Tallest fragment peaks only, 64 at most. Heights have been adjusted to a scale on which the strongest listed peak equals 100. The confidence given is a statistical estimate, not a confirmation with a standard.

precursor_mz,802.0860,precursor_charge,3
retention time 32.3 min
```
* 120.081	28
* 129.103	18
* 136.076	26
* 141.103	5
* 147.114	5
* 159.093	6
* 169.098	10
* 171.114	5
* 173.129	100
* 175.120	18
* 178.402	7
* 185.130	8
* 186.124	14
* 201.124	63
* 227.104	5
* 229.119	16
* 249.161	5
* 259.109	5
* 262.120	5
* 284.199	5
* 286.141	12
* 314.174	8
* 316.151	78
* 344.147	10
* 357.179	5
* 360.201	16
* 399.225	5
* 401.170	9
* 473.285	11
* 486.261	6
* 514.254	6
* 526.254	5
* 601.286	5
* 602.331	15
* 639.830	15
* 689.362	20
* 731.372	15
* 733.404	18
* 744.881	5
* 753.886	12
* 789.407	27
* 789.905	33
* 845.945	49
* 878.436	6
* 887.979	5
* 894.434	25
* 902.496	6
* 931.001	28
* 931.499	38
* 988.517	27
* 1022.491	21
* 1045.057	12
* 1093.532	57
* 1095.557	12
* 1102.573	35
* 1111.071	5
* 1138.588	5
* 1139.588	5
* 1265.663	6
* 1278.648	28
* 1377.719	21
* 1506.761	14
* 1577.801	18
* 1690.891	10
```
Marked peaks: 136.076 [imm Y], 171.114 [GI internal], 173.129 [a2], 175.120 [y1], 185.130 [IA internal], 201.124 [b2], 229.119 [LD internal], 284.199 [GII internal], 286.141 [LDG internal], 314.174 [IAE internal], 316.151 [b3], 344.147 [DLD internal], 360.201 [y3], 399.225 [LDGI internal], 401.170 [DLDG internal], 473.285 [y4], 526.254 [b5-H2O], 601.286 [b6], 602.331 [y5], 639.830 [y10 2+], 689.362 [y11 2+], 731.372 [y6], 744.881 [y12-H2O 2+], 753.886 [y12 2+], 789.407 [y13 2+], 789.905 [y13 2+ M+1], 845.945 [y14 2+], 894.434 [y7], 902.496 [y15 2+], 931.001 [y16 2+], 931.499 [y16 2+ M+1], 988.517 [y17 2+], 1022.491 [y8], 1045.057 [y18 2+], 1093.532 [y9], 1102.573 [y19 2+], 1278.648 [y10], 1377.719 [y11], 1506.761 [y12], 1577.801 [y13], 1690.891 [y14]
Suggested sequence: SLDLDGIIAEVK(+57.02)AQYEEIANR
Probability: 90%
Other candidates: nothing close
Modified residues: carbamidomethylation on K12; Monoisotopic mass: 2403.2282 Da; Precursor mass error: +3.3 ppm; Matched intensity: 83%; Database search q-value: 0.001; Measured neutral mass: 2403.236 Da

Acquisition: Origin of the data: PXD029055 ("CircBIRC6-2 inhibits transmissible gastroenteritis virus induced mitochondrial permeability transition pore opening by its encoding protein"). The origin of the sample is Sus scrofa domesticus. Conditions of this sample: strain: IPEC-J2; material: cells; genotype: overexpression of Flag-BIRC6-236aa; treatment: TGEV infection; dose: 1 MOI; time: 12 h after infection; extract: IgG control immunoprecipitate. Digestion: trypsin. Spectra from Orbitrap Fusion Lumos, fragmentation method HCD.